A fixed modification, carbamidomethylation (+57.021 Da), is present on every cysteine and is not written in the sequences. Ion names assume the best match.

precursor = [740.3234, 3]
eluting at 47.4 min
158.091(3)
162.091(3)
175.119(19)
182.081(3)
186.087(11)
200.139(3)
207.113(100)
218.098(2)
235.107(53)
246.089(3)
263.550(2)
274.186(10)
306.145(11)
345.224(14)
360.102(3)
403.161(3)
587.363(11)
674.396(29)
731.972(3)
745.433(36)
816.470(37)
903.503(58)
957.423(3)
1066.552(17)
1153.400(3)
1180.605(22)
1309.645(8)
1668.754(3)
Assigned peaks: 158.091 -> y1-NH3, 175.119 -> y1, 186.087 -> int AN, 207.113 -> a2, 218.098 -> int NM-CO, 235.107 -> b2, 246.089 -> int NM, 274.186 -> y2, 306.145 -> b3, 345.224 -> y3, 360.102 -> int DDE, 403.161 -> b4-NH3, 587.363 -> y4, 674.396 -> y5, 745.433 -> y6, 816.470 -> y7, 903.503 -> y8, 957.423 -> y16++, 1066.552 -> y9, 1153.400 -> b10, 1180.605 -> y10, 1309.645 -> y11, 1668.754 -> y14
Potential peptides:
1. SFANMDDEENYSAASK[+114.0429]AVR - 0.99
Mods: a diglycine remnant of ubiquitin on K16; Calculated mass: 2217.9597 Da; Error: -5.1 ppm; Backbone bonds with an ion: 14 of 18; Protein match: Centromere/kinetochore protein zw10 homolog (Zw10, O54692); Protein positions: 609-627; Order not fixed by the main ion series: S1-F2, N4-M5, D6-E8

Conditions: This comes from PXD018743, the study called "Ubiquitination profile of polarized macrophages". The analysed material came from Mus musculus. Conditions of this sample: material: macrophages; treatment: interleukin-4; extract: K-ε-GG ubiquitin remnant peptide enrichment. Enzyme: trypsin. Data were collected with HCD fragmentation on Q Exactive.